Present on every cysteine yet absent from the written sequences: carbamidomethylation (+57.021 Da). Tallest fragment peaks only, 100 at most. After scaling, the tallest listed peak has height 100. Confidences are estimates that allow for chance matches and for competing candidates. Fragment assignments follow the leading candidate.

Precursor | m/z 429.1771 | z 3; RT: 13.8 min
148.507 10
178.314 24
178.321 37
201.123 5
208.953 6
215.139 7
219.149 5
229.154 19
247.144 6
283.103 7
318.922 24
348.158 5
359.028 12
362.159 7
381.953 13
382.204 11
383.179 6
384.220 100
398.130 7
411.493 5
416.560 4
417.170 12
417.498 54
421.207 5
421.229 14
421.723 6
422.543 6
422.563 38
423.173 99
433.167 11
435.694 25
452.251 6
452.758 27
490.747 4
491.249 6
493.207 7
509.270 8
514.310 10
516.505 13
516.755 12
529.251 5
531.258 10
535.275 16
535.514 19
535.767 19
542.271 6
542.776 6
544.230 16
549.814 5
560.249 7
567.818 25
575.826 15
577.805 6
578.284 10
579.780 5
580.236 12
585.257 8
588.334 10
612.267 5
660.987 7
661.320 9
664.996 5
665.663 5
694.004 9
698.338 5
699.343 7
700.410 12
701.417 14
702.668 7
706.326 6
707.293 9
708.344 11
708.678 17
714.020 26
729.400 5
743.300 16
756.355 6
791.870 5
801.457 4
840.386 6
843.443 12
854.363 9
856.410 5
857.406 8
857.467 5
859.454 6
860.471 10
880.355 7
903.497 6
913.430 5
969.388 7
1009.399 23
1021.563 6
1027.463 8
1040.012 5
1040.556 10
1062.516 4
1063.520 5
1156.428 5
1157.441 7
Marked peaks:
560.249: y4
362.159: y5++ +Y
435.694: y6++ +F
493.207: y7++ +D
544.230: z4
707.293: z5 +Y
854.363: z6 +F
969.388: z7 +D
433.167: c4
580.236: c5 +F
743.300: c6 +Y
880.355: c7 +H
1009.399: c8 +E
1156.428: c9 +M[Oxidation]
283.103: b3-H2O
398.130: b4-H2O
423.173: p-H2O+++
1157.441: c9 iso1
Candidate sequences: {"EGNDFYHEM[Oxidation]K": "near certain, 99%"}
Modifications: oxidation on M9
Error: +1.1 ppm
Matched intensity: 23%
Neutral mass: 1284.509 Da
Order taken from the database: E1-N3

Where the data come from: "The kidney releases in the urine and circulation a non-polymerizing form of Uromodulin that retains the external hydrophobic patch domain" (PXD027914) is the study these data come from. Sample details: organism: Homo sapiens; method: Orbitrap Fusion Lumos, trypsin digest, EThcD. Protease used: trypsin. Fragmented by EThcD.